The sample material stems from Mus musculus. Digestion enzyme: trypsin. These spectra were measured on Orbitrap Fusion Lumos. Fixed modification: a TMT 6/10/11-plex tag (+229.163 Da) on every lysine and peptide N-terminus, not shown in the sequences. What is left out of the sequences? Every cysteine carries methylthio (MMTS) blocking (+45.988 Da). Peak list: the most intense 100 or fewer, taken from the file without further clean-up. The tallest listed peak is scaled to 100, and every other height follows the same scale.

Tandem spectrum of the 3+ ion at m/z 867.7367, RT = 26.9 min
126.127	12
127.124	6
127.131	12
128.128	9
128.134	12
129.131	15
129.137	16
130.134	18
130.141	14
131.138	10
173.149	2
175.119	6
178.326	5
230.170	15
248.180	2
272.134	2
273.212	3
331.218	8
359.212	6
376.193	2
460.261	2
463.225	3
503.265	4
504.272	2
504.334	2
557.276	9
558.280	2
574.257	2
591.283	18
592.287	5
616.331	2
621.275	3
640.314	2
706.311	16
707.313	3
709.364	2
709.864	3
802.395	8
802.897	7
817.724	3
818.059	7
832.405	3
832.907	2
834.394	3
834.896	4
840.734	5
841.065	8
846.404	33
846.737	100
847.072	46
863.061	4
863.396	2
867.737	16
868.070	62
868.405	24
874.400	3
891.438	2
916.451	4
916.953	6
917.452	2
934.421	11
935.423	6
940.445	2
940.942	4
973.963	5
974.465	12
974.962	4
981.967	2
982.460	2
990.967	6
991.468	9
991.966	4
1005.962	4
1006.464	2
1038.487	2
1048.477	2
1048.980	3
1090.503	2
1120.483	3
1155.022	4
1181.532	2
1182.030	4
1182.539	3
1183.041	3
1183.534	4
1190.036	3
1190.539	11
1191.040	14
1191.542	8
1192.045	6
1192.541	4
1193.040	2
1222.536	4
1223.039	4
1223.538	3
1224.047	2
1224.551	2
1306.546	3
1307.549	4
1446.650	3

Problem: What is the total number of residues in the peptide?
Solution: 19 residues long.

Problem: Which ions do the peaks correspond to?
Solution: {"175.119": "y1 +R", "376.193": "y3 +SN", "463.225": "y4 +S", "591.283": "y5 +Q", "706.311": "y6 +D", "934.421": "y8 +LD", "1120.483": "y10 +AD", "1306.546": "y12 +GE", "832.405": "y13^2+ +K", "940.445": "y15^2+ +SE", "990.967": "y16^2+ +T", "1048.477": "y17^2+ +D", "359.212": "b1 +E", "621.275": "b3 +M[Oxidation]D", "834.394": "b11^2+", "1005.962": "b14^2+ +LDD", "272.134": "y2-NH3", "574.257": "y5-NH3", "981.967": "y16-H2O^2+", "557.276": "b3-CH4SO", "874.400": "b6-CH4SO", "331.218": "a1", "846.404": "parent-CH4SO^3+", "867.737": "parent^3+", "230.170": "tag ion", "126.127": "tag reporter", "127.124": "tag reporter", "127.131": "tag reporter", "128.128": "tag reporter", "128.134": "tag reporter", "129.131": "tag reporter", "129.137": "tag reporter", "130.134": "tag reporter", "130.141": "tag reporter", "131.138": "tag reporter", "558.280": "b3-CH4SO isotope", "592.287": "y5 isotope", "707.313": "y6 isotope", "832.907": "y13^2+ isotope", "834.896": "b11^2+ isotope", "935.423": "y8 isotope", "940.942": "y15^2+ isotope", "982.460": "y16-H2O^2+ isotope", "991.468": "y16^2+ isotope", "991.966": "y16^2+ 2nd isotope", "1006.464": "b14^2+ isotope", "1048.980": "y17^2+ isotope", "1307.549": "y12 isotope"}

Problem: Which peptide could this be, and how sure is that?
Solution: EM[Oxidation]DTSEKGEADLDDQSSNR (0.99)

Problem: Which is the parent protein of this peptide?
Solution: Protein phosphatase 1 regulatory subunit 12B (Ppp1r12b, Q8BG95), residues 768 to 786.

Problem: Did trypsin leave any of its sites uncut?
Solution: Count: 1. Location: after K7.